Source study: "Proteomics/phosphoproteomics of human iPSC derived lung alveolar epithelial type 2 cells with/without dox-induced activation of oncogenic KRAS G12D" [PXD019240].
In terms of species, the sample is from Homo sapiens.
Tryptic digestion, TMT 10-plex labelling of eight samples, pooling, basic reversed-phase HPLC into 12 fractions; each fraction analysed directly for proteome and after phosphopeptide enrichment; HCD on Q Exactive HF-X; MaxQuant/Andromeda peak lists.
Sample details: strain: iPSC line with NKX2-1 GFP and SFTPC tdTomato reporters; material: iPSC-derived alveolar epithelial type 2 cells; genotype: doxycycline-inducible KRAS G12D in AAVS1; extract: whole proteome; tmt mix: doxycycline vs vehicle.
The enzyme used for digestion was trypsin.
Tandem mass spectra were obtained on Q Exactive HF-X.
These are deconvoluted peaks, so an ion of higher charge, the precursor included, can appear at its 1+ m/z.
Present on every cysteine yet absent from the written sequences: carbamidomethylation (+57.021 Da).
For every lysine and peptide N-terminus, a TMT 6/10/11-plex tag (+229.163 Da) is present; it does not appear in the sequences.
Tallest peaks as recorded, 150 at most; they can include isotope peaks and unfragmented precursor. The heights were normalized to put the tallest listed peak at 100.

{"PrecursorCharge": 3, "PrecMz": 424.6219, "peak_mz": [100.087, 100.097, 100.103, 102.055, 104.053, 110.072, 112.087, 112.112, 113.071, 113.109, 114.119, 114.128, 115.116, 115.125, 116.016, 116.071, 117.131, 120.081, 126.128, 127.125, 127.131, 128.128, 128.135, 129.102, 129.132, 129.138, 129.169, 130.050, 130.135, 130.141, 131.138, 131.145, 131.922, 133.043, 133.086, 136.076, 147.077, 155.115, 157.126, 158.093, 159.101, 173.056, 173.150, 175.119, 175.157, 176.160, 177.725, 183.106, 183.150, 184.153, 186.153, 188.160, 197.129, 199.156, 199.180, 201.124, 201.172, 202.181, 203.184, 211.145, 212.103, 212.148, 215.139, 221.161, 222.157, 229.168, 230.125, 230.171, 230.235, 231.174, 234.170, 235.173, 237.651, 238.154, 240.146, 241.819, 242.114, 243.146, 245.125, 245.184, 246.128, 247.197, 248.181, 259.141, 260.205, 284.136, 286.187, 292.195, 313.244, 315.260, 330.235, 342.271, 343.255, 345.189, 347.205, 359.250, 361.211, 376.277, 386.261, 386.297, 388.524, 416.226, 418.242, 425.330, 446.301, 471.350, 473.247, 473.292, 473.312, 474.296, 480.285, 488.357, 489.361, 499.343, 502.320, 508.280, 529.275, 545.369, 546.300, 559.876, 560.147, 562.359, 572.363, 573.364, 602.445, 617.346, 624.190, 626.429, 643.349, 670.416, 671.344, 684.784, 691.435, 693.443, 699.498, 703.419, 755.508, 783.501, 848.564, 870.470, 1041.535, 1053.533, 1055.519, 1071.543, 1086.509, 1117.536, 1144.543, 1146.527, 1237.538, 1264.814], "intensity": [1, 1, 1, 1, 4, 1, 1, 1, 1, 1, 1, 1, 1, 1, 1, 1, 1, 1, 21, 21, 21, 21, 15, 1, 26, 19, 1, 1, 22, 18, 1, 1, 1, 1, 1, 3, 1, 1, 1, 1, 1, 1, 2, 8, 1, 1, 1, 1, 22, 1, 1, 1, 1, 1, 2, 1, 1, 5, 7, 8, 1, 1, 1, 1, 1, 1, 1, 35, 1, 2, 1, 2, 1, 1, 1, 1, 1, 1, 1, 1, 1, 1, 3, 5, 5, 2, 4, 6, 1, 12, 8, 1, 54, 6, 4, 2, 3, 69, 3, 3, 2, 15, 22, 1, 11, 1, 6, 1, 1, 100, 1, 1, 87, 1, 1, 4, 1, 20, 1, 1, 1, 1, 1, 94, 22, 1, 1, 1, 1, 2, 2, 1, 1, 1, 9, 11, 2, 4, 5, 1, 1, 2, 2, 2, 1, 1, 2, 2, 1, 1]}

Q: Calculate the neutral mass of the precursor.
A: From (m/z − 1.00728) × 3 we get 1270.844 Da.

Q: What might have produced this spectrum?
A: LMVPLLK (99%)

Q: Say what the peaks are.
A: 104.053 imm(M), 126.128 reporter ion, 127.125 reporter ion, 127.131 reporter ion, 128.128 reporter ion, 128.135 reporter ion, 129.132 reporter ion, 129.138 reporter ion, 130.135 reporter ion, 130.141 reporter ion, 131.138 reporter ion, 131.145 reporter ion, 183.150 internal PL-CO, 184.153 internal PL-CO isotope, 197.129 internal VP, 211.145 internal PL, 212.148 internal PL isotope, 230.171 whole tag, 231.174 whole tag isotope, 245.184 y2^2, 315.260 a1, 343.255 b1, 359.250 y1-NH3, 376.277 y1, 446.301 a2, 471.350 y2-H2O, 474.296 b2, 489.361 y2, 545.369 a3, 573.364 b3, 602.445 y3, 670.416 b4, 699.498 y4, 755.508 a5, 783.501 b5